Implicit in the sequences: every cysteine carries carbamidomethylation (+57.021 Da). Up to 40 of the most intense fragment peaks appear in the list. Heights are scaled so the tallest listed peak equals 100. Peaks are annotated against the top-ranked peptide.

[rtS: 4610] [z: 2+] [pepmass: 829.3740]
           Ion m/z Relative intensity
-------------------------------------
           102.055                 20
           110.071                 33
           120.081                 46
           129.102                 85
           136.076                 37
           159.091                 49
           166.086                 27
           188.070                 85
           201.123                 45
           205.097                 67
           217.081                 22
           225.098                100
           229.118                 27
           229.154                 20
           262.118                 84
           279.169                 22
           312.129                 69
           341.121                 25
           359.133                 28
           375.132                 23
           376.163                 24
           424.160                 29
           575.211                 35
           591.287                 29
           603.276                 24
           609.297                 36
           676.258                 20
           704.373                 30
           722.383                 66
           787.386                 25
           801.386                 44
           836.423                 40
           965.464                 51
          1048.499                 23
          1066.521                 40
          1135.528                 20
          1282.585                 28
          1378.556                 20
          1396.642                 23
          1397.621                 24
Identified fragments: 102.06: imm(E), 110.07: imm(H), 159.09: imm(W), 201.12: internal SL, 205.10: y1, 217.08: internal SE, 225.10: b2, 262.12: y2, 312.13: b3, 359.13: y3-NH3, 376.16: y3, 575.21: y5-NH3, 591.29: b6-H2O, 609.30: b6, 676.26: y6-NH3, 704.37: b7-H2O, 722.38: b7, 836.42: b8, 965.46: b9, 1048.50: b10-H2O, 1066.52: b10, 1135.53: b11-H2O, 1282.59: b12, 1396.64: b13
Peptide call: SHSPSLLNETSENGW 0.99
Mods: none
Formula: C70H104N20O27
Bond coverage: 10 of 14
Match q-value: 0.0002
Precursor neutral mass: 1656.733 Da
Order taken from the database: S1-H2, P4-L6, S11-E12

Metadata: Species sampled: Homo sapiens. Recorded for this sample: material: prefrontal cortex, sarkosyl-insoluble filament extract; clinical group: FTLD-TDP type C; extract: sarkosyl-insoluble, chymotrypsin digest; fraction: 2. Enzymatic digestion was performed using chymotrypsin. Peptides were fragmented with HCD and the spectra were recorded on Q Exactive Plus.